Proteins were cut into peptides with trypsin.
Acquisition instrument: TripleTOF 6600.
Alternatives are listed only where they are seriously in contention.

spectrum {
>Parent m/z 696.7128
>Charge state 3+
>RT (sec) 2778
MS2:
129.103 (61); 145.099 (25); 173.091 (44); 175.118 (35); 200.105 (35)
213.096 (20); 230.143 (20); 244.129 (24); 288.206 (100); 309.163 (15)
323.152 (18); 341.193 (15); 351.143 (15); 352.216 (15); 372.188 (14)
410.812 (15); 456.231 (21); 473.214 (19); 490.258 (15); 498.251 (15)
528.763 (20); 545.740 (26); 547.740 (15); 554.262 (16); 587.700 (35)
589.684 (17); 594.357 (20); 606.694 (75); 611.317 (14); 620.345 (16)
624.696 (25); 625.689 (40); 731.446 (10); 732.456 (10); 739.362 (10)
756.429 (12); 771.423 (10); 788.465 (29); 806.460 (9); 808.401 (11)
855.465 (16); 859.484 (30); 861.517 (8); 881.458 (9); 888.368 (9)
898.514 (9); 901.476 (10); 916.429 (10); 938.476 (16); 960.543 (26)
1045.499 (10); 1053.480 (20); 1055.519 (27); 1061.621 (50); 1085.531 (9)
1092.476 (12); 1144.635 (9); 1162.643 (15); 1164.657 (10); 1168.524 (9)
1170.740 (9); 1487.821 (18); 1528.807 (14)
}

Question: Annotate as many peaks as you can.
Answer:
- y1 +R, 175.118
- y2 +L, 288.206
- y4 +SD, 490.258
- y6 +KL, 731.446
- y7 +G, 788.465
- y8 +A, 859.484
- y9 +T, 960.543
- y11 +TT, 1162.643
- y14 +PDL, 1487.821
- b2 +TA, 173.091
- b3 +A, 244.129
- b4 +Q, 372.188
- y7-NH3, 771.423
- y11-H2O, 1144.635
- a2, 145.099

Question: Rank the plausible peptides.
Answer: TAAQTKPDLTTTAGKLSDLR 99%